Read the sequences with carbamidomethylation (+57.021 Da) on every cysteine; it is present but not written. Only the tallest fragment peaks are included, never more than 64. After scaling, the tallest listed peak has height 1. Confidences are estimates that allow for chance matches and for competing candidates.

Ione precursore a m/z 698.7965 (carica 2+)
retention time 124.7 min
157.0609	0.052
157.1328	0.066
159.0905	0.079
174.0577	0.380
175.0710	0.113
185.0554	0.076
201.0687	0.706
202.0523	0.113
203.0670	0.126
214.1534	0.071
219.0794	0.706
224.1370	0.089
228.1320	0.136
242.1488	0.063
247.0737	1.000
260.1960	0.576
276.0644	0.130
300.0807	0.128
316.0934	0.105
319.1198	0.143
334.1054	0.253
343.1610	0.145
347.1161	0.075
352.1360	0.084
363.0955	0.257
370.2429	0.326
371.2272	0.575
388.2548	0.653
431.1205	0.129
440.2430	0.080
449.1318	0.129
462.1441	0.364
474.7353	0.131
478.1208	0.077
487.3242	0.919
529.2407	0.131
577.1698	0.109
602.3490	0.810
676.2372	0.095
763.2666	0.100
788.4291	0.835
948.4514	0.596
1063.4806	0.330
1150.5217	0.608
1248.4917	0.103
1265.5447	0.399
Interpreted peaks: 260.1960 -> y2 +LK; 388.2548 -> y3 +Q; 487.3242 -> y4 +V; 602.3490 -> y5 +D; 788.4291 -> y6 +W; 948.4514 -> y7 +C; 474.7353 -> y7++; 1063.4806 -> y8 +D; 1150.5217 -> y9 +S; 1265.5447 -> y10 +D; 247.0737 -> b2 +MD; 334.1054 -> b3 +S; 449.1318 -> b4 +D; 370.2429 -> y3-H2O; 371.2272 -> y3-NH3; 316.0934 -> b3-H2O; 431.1205 -> b4-H2O; 219.0794 -> a2; 175.0710 -> internal DS-CO; 185.0554 -> internal DS-H2O; 203.0670 -> internal DS; 214.1534 -> internal QL-CO; 228.1320 -> internal VQ; 242.1488 -> internal QL; 276.0644 -> internal DC; 319.1198 -> internal CW-CO; 343.1610 -> internal DVQ; 347.1161 -> internal CW; 363.0955 -> internal SDC; 462.1441 -> internal DCW; 478.1208 -> internal DSDC; 529.2407 -> internal WDVQ; 577.1698 -> internal DCWD; 159.0905 -> imm W
Proposed sequence: MDSDCWDVQLK (0.99)
Precursor mass error: -1.0 ppm; Explained intensity: 85%; Cleavages seen: 9 of 10; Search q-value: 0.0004; Residues the ladder does not order: L10-K11

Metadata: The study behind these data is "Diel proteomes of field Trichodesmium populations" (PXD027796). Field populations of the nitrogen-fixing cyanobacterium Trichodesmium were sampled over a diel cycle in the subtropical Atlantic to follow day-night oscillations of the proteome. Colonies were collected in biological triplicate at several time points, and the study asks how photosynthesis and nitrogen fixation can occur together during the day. Protease used: trypsin. Acquisition was done on Q Exactive HF.